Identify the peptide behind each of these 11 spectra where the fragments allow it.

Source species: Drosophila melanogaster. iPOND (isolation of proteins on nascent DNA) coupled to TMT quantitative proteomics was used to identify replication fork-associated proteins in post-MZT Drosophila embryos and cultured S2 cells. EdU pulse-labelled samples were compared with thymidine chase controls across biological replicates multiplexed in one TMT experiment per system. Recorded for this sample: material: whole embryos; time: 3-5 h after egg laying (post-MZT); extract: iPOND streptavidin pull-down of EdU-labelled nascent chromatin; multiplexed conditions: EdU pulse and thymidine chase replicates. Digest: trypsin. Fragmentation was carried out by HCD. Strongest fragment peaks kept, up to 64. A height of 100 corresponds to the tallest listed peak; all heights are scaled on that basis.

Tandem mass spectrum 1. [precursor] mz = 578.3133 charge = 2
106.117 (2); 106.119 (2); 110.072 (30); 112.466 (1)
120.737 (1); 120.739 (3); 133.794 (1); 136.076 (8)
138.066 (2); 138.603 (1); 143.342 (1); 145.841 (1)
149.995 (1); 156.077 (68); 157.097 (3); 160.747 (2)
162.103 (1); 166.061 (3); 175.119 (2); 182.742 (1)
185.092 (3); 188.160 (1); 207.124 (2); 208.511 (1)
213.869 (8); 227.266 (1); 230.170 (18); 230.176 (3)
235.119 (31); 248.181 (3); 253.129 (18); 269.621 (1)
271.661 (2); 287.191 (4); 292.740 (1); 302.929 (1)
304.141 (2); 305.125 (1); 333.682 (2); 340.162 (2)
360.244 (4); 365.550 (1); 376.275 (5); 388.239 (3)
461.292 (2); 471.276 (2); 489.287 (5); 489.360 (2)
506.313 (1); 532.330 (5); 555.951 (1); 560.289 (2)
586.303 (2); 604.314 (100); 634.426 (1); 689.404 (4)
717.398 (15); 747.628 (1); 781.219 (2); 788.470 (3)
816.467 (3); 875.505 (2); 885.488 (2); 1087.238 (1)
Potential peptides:
#1 (tmt)-GTTDIVSPH: almost certain
Calculated mass: 1154.6134 Da; Bond coverage: 8 of 8; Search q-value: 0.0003; Protein: RuvB-like helicase 1 (pont, Q9VH07); Measured neutral mass: 1154.612 Da
Ions assigned: 604.314 is b4 | 156.077 is y1 | 235.119 is y2-H2O | 110.072 is imm. H | 230.170 is tag ion | 253.129 is y2 | 717.398 is b5 | 489.287 is b3 | 360.244 is a2 | 689.404 is a5 | 287.191 is b1 | 816.467 is b6 | 157.097 is internal SP-CO | 388.239 is b2 | 185.092 is internal SP | 788.470 is a6 | 340.162 is y3 | 461.292 is a3 | 138.066 is y1-H2O | 586.303 is b4-H2O | 471.276 is b3-H2O | 885.488 is b7-H2O

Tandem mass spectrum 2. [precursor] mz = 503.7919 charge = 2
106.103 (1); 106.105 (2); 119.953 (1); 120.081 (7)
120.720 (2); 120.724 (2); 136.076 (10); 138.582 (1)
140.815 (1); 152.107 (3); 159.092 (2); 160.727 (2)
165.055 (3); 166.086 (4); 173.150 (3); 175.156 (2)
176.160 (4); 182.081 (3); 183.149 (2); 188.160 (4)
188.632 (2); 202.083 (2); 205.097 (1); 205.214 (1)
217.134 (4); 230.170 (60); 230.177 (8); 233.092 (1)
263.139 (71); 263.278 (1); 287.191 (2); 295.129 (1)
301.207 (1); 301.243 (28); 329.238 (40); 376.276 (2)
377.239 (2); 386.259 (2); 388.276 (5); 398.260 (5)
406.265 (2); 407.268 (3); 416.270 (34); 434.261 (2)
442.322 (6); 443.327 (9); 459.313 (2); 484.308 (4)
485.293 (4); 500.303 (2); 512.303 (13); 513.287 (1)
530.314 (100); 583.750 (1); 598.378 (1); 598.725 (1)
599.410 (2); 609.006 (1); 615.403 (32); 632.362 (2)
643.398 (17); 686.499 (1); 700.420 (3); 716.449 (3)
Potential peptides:
#1 (tmt)-VSNLTPF: highly likely
Calculated mass: 1005.5698 Da; Bond coverage: 6 of 6; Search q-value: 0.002; Measured neutral mass: 1005.569 Da
Ions assigned: 530.314 is b3 | 263.139 is y2 | 230.170 is tag ion | 329.238 is b1 | 416.270 is b2 | 615.403 is a4 | 301.243 is a1 | 643.398 is b4 | 512.303 is b3-H2O | 120.081 is imm. F | 398.260 is b2-H2O | 388.276 is a2 | 166.086 is y1 | 202.083 is internal SN | 513.287 is b3-NH3

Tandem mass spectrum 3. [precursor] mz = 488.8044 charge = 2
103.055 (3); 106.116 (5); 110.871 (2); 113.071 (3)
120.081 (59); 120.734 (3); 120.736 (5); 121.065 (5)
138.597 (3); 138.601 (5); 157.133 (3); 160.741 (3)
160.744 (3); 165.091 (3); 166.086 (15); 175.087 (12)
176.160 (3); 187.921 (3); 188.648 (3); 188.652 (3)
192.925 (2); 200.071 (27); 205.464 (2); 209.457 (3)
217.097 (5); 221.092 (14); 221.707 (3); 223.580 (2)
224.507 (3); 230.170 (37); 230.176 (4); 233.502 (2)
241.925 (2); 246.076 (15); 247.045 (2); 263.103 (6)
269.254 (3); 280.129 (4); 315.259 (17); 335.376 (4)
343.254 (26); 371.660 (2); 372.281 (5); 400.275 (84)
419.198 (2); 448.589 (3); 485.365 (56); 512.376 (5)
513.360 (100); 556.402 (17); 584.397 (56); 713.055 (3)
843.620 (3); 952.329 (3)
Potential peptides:
#1 (tmt)-LGLALNF: almost certain
Calculated mass: 975.5956 Da; Bond coverage: 6 of 6; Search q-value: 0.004; Measured neutral mass: 975.594 Da
Ions assigned: 513.360 is b3 | 400.275 is b2 | 120.081 is imm. F | 485.365 is a3 | 584.397 is b4 | 230.170 is tag ion | 343.254 is b1 | 556.402 is a4 | 315.259 is a1 | 166.086 is y1 | 263.103 is y2-NH3 | 372.281 is a2 | 280.129 is y2

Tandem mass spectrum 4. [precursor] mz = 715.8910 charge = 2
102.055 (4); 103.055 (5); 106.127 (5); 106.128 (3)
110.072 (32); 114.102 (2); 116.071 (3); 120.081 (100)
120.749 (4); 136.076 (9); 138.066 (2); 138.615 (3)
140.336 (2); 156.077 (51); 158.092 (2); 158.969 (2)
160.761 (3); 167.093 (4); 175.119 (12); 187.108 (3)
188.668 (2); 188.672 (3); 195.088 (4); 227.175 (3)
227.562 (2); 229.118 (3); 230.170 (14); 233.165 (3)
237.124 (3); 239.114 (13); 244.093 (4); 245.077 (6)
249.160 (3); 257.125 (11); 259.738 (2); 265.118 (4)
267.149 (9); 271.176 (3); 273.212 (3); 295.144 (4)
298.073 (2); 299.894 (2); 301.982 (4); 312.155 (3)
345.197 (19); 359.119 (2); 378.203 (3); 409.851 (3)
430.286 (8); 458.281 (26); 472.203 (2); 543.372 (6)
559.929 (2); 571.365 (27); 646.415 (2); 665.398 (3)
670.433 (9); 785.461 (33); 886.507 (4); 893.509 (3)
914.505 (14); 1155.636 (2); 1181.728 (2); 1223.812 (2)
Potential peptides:
#1 (tmt)-DLLVDEFITH: almost certain
Calculated mass: 1429.7656 Da; Bond coverage: 8 of 9; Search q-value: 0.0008; Protein: Alcohol dehydrogenase class-3 (Fdh, P46415); Measured neutral mass: 1429.767 Da
Ions assigned: 120.081 is imm. F | 156.077 is y1 | 785.461 is b5 | 110.072 is imm. H | 571.365 is b3 | 458.281 is b2 | 345.197 is b1 | 230.170 is tag ion | 914.505 is b6 | 239.114 is y2-H2O | 257.125 is y2 | 670.433 is b4 | 430.286 is a2 | 543.372 is a3 | 245.077 is internal DE | 102.055 is imm. E | 886.507 is a6 | 227.175 is internal LL | 138.066 is y1-H2O

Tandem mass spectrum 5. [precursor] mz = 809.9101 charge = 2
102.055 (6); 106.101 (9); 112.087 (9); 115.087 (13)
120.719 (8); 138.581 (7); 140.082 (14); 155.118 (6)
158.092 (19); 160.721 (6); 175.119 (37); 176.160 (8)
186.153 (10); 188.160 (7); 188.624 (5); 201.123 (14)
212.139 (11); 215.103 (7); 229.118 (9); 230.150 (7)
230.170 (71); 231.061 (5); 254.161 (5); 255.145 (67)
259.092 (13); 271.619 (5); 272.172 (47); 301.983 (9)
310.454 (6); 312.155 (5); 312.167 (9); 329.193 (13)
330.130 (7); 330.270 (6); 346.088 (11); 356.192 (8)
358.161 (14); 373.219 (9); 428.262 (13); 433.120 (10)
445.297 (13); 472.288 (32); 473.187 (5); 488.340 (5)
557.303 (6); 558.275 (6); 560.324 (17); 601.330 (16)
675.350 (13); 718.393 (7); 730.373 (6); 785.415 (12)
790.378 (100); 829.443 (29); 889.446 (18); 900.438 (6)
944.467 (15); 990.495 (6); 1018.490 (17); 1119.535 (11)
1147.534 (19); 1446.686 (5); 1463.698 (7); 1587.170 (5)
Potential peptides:
#1 K(tmt)SDDDVEEVTPR: more likely than not
#2 (tmt)-KSDDDVEEVTPR: less likely
The peaks do not settle the modification site.
Protein: DNA topoisomerase 2 (Top2, P15348); Measured neutral mass: 1617.806 Da
Ions assigned under the best match: 790.378 is b5 | 230.170 is tag ion | 255.145 is y2-NH3 | 272.172 is y2 | 175.119 is y1 | 472.288 is y4 | 829.443 is y7 | 1147.534 is b8 | 158.092 is y1-NH3 | 889.446 is b6 | 560.324 is b3 | 1018.490 is b7 | 601.330 is y5 | 944.467 is y8 | 201.123 is internal VT | 358.161 is internal VEE | 675.350 is b4 | 259.092 is internal EE | 445.297 is b2 | 1119.535 is a8 | 346.088 is internal DDD | 433.120 is internal SDDD | 373.219 is y3 | 229.118 is internal VE | 112.087 is imm. R-NH3 | 356.192 is y3-NH3 | 215.103 is internal DV | 330.130 is internal DDV | 990.495 is a7 | 102.055 is imm. E | 330.270 is a1 | 730.373 is y6 | 473.187 is internal DVEE | 254.161 is y2-H2O | 231.061 is internal DD

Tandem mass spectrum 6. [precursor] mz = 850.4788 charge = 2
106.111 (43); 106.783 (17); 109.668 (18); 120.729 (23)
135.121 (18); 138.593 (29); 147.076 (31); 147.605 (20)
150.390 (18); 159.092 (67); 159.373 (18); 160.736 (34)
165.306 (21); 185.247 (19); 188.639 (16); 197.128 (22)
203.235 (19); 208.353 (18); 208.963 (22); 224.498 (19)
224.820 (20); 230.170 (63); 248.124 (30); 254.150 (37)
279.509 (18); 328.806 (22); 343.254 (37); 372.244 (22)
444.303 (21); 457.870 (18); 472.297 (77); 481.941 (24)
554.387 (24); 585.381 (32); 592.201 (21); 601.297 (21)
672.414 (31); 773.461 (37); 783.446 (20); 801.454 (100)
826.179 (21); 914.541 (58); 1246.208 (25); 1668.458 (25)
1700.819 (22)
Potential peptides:
#1 (tmt)-LEISELPVGVWTQ: almost certain
Calculated mass: 1698.9395 Da; Bond coverage: 8 of 12; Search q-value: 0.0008; Protein: DNA topoisomerase 2 (Top2, P15348); Measured neutral mass: 1698.943 Da
Ions assigned: 801.454 is b5 | 472.297 is b2 | 159.092 is imm. W | 230.170 is tag ion | 914.541 is b6 | 254.150 is internal PVG | 343.254 is b1 | 773.461 is a5 | 585.381 is b3 | 672.414 is b4 | 147.076 is y1 | 248.124 is y2 | 444.303 is a2 | 783.446 is b5-H2O

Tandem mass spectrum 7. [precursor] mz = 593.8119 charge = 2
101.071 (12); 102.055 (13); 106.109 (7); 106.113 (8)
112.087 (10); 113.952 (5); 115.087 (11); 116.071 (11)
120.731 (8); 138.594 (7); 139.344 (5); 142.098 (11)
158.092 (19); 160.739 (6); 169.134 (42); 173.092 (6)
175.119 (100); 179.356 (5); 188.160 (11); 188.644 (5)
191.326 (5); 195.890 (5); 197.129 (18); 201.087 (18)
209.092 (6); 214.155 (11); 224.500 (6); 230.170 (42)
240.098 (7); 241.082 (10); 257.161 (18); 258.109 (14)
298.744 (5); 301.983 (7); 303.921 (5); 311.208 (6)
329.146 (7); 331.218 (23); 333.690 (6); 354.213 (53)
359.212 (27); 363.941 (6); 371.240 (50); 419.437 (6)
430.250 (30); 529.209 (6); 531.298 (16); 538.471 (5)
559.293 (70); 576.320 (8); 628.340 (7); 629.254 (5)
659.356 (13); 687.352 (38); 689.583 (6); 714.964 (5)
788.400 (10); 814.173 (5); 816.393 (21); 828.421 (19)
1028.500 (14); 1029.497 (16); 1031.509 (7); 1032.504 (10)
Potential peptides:
#1 (tmt)-EAEQEPVR: highly likely
Calculated mass: 1185.6193 Da; Bond coverage: 6 of 7; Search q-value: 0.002; Protein: Drosophila dodeca-satellite protein 1 (Dp1, Q9U982); Measured neutral mass: 1185.609 Da
Ions assigned: 175.119 is y1 | 559.293 is b3 | 354.213 is y3-NH3 | 371.240 is y3 | 230.170 is tag ion | 169.134 is internal PV-CO | 687.352 is b4 | 430.250 is b2 | 359.212 is b1 | 331.218 is a1 | 816.393 is b5 | 828.421 is y7 | 158.092 is y1-NH3 | 201.087 is internal AE | 197.129 is internal PV | 257.161 is y2-NH3 | 531.298 is a3 | 258.109 is internal EQ | 102.055 is imm. E | 659.356 is a4 | 101.071 is imm. Q | 788.400 is a5 | 112.087 is imm. R-NH3 | 628.340 is y5 | 240.098 is internal EQ-H2O | 329.146 is internal AEQ | 173.092 is internal AE-CO

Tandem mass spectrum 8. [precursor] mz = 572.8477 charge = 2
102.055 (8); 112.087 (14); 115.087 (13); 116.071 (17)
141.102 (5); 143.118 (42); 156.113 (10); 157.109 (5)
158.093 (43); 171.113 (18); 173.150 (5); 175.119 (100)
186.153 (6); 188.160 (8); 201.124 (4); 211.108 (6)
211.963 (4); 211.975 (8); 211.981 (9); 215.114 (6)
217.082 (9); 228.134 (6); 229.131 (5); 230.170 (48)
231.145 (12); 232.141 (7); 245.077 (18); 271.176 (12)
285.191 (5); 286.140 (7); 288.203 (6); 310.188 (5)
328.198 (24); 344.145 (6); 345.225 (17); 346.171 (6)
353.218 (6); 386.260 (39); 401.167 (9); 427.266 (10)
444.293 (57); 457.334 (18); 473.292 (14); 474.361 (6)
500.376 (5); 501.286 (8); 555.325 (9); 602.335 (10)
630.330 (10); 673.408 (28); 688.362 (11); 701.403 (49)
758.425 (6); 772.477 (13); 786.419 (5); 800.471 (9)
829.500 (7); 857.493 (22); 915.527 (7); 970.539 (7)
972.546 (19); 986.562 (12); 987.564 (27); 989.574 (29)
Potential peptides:
#1 VK(tmt)DEVGIR: almost certain
Calculated mass: 1143.6815 Da; Bond coverage: 5 of 7; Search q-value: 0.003; Protein: DNA replication licensing factor Mcm6 (Mcm6, Q9V461); Measured neutral mass: 1143.681 Da
Ions assigned: 175.119 is y1 | 444.293 is y4 | 701.403 is b4 | 230.170 is tag ion | 158.093 is y1-NH3 | 673.408 is a4 | 328.198 is y3-NH3 | 857.493 is b6 | 457.334 is b2 | 345.225 is y3 | 112.087 is imm. R-NH3 | 772.477 is a5 | 271.176 is y2-NH3 | 688.362 is y6 | 427.266 is y4-NH3 | 602.335 is internal K(tmt)DE | 401.167 is internal DEVG | 800.471 is b5 | 102.055 is imm. E | 829.500 is a6 | 286.140 is internal EVG | 344.145 is internal DEV | 288.203 is y2 | 157.109 is y1-H2O

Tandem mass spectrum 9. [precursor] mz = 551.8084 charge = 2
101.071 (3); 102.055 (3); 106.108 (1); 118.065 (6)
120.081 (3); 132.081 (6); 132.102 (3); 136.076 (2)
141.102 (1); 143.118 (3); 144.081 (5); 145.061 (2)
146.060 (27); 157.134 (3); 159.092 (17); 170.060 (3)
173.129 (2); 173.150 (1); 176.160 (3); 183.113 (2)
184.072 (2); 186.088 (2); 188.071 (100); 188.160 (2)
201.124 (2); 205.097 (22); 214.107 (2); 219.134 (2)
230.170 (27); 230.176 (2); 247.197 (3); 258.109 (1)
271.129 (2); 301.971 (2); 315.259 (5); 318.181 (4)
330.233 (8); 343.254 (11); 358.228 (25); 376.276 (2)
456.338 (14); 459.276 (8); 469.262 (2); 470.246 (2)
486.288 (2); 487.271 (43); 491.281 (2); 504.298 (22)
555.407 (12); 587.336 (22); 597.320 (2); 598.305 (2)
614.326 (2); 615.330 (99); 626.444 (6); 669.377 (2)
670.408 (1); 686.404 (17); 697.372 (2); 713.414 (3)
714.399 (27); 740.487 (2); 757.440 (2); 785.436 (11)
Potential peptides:
#1 (tmt)-QEQVALW: almost certain
Calculated mass: 1101.6021 Da; Bond coverage: 6 of 6; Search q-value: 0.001; Measured neutral mass: 1101.602 Da
Ions assigned: 615.330 is b3 | 487.271 is b2 | 230.170 is tag ion | 714.399 is b4 | 358.228 is b1 | 205.097 is y1 | 587.336 is a3 | 159.092 is imm. W | 686.404 is a4 | 785.436 is b5 | 459.276 is a2 | 330.233 is a1 | 318.181 is y2 | 101.071 is imm. Q | 102.055 is imm. E | 757.440 is a5 | 598.305 is b3-NH3 | 469.262 is b2-H2O | 597.320 is b3-H2O | 697.372 is b4-NH3 | 470.246 is b2-NH3 | 258.109 is internal EQ

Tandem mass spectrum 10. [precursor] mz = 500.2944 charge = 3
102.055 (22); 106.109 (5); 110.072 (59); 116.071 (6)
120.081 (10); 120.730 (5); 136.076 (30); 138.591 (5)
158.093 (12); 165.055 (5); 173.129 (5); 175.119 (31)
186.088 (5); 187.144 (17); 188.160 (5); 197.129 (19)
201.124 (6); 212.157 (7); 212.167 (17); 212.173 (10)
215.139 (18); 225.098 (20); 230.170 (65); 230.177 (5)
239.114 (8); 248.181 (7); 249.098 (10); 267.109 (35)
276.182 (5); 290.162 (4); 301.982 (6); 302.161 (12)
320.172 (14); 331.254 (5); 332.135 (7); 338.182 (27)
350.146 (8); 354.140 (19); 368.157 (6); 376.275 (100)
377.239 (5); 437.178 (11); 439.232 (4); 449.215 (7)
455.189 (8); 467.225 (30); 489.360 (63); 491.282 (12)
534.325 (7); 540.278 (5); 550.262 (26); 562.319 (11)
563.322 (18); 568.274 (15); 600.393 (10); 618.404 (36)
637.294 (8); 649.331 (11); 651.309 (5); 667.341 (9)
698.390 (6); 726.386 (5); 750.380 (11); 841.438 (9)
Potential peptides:
#1 LSHETVTIELK(tmt): almost certain
Calculated mass: 1497.8605 Da; Bond coverage: 8 of 10; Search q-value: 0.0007; Protein: Probable small nuclear ribonucleoprotein Sm D1 (SmD1, Q9VU02); Measured neutral mass: 1497.861 Da
Ions assigned: 376.275 is y1 | 230.170 is tag ion | 489.360 is y2 | 110.072 is imm. H | 618.404 is y3 | 267.109 is internal HE | 467.225 is b4 | 338.182 is b3 | 550.262 is b5-H2O | 102.055 is imm. E | 225.098 is internal SH | 354.140 is internal SHE | 197.129 is internal TI-H2O | 215.139 is internal TI | 187.144 is internal TI-CO | 568.274 is b5 | 320.172 is b3-H2O | 649.331 is b6-H2O | 750.380 is b7-H2O | 249.098 is internal HE-H2O | 600.393 is y3-H2O | 667.341 is b6 | 239.114 is internal HE-CO | 350.146 is internal HET-H2O | 455.189 is internal SHET | 449.215 is b4-H2O | 201.124 is b2 | 368.157 is internal HET | 173.129 is a2 | 540.278 is a5 | 439.232 is a4

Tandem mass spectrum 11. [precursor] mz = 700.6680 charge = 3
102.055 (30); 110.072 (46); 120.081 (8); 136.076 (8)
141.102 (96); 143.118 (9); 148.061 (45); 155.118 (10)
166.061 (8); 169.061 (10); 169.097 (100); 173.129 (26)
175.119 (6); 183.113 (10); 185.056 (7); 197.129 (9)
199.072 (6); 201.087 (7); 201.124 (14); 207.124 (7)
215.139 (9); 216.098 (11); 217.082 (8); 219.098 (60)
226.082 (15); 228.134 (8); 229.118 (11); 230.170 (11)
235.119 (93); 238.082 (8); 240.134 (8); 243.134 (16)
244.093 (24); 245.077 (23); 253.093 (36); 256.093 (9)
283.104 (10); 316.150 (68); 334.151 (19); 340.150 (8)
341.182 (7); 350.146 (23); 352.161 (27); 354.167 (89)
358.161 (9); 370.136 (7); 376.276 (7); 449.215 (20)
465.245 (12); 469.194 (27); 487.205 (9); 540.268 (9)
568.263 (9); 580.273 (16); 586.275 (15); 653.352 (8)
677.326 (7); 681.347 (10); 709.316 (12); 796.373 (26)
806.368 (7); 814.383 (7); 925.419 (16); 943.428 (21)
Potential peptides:
#1 HPHDVIDELNEGSIEVPAE: highly likely
Calculated mass: 2098.9807 Da; Bond coverage: 8 of 18; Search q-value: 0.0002; Protein: Large ribosomal subunit protein uL11 (RpL12, Q4V5X9); Measured neutral mass: 2098.982 Da
Ions assigned: 169.097 is internal PA | 141.102 is internal PA-CO | 235.119 is b2 | 354.167 is b3-H2O | 316.150 is y3 | 219.098 is y2 | 110.072 is imm. H | 148.061 is y1 | 253.093 is internal HD | 102.055 is imm. E | 352.161 is internal HDV | 469.194 is b4-H2O | 173.129 is internal SI-CO | 796.373 is b7-H2O | 244.093 is internal NE | 245.077 is internal DE | 350.146 is internal PHD | 943.428 is b8 | 449.215 is internal PHDV | 243.134 is internal EL | 925.419 is b8-H2O | 226.082 is internal NE-H2O | 586.275 is b5 | 201.124 is internal SI | 465.245 is internal HDVI | 229.118 is internal ID | 216.098 is internal NE-CO | 681.347 is b6-H2O | 183.113 is internal SI-H2O | 197.129 is internal VP | 487.205 is b4 | 568.263 is b5-H2O | 358.161 is internal IDE | 215.139 is internal EL-CO | 340.150 is internal IDE-H2O | 217.082 is internal DE-CO | 228.134 is internal LN | 814.383 is b7 | 201.087 is y2-H2O | 677.326 is internal PHDVID | 207.124 is a2